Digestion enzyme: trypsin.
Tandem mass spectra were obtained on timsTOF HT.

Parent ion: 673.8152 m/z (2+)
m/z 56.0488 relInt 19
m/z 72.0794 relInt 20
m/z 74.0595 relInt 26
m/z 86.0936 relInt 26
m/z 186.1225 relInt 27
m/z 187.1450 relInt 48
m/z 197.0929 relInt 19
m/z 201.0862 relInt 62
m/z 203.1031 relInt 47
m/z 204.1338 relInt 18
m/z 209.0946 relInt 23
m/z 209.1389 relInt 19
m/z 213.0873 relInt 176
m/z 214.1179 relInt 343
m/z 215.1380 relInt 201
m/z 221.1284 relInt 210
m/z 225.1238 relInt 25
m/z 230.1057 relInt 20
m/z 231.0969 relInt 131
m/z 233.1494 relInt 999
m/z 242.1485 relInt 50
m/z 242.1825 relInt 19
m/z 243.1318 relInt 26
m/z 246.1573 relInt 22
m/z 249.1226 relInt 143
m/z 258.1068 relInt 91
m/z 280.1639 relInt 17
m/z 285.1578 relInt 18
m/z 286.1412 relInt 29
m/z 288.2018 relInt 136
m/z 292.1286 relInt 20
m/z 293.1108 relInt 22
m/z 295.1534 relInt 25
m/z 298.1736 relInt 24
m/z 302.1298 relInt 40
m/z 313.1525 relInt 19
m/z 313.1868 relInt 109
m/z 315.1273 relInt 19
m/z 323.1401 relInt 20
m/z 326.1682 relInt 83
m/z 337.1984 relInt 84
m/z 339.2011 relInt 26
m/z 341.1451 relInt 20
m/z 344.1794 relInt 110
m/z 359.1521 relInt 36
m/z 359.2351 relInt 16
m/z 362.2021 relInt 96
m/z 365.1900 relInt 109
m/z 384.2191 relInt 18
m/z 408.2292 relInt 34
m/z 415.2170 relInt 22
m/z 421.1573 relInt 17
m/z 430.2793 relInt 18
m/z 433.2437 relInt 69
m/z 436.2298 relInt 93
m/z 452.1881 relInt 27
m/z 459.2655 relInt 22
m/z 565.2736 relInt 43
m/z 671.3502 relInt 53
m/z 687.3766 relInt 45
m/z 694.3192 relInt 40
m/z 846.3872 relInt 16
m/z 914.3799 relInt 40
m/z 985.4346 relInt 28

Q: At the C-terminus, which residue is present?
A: Leucine or isoleucine, L/I.

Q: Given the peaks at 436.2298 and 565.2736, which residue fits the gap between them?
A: The observed gap, 129.0438, agrees with the residue mass of glutamate (E), 129.0426.

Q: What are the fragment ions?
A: 74.0595 is Imm-T; 215.1380 is y2-H2O; 233.1494 is y2; 258.1068 is int(GAE); 292.1286 is int(YGA); 337.1984 is a4; 344.1794 is y3-H2O; 365.1900 is b4; 415.2170 is y4-H2O; 436.2298 is b5; 565.2736 is b6; 694.3192 is b7; 985.4346 is b10

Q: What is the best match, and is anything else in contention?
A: {"IGGHAEEYGAETL": "99%"}

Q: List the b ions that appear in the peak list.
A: b4, b5, b6, b7 and b10.

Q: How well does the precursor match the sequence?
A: Expected m/z 673.8148; deviation +0.6 ppm.